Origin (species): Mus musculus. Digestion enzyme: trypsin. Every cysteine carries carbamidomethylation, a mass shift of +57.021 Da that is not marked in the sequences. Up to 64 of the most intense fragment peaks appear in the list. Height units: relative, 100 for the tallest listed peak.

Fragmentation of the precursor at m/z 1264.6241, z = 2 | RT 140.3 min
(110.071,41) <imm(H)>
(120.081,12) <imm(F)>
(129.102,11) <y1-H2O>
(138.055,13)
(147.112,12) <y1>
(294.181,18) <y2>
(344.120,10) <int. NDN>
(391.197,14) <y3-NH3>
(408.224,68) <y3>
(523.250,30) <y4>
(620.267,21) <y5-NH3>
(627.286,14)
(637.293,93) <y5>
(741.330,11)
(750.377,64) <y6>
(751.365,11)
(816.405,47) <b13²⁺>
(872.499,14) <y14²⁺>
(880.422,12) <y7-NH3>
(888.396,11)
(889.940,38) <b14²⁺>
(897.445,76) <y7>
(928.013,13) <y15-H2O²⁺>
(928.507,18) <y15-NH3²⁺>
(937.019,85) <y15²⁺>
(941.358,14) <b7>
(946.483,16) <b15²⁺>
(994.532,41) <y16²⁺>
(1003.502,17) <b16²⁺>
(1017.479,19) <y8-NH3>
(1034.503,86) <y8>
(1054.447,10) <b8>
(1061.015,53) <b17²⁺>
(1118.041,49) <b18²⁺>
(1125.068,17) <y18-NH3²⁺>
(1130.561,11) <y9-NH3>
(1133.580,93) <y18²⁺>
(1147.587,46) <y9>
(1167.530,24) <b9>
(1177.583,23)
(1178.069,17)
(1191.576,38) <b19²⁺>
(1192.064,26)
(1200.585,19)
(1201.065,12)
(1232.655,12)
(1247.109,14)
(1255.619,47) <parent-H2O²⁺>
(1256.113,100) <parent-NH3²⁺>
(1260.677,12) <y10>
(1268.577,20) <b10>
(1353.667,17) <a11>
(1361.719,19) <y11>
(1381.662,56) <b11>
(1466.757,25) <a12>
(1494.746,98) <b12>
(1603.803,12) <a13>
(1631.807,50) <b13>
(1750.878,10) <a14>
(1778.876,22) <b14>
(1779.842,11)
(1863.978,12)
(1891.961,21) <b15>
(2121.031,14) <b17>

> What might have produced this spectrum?
1. FDYDDERLLTIIHFINDNFK, probability 0.99

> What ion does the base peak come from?
m/z 1256.113 is labelled parent-NH3²⁺, which refers to the whole peptide after loss of ammonia.

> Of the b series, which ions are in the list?
b7, b8, b9, b10, b11, b12, b13, b14, b15, b16, b17, b18 and b19.

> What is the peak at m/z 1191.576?
That peak, m/z 1191.576, is b19²⁺: the first 19 residues (FDYDDERLLTIIHFINDNF), charge 2+.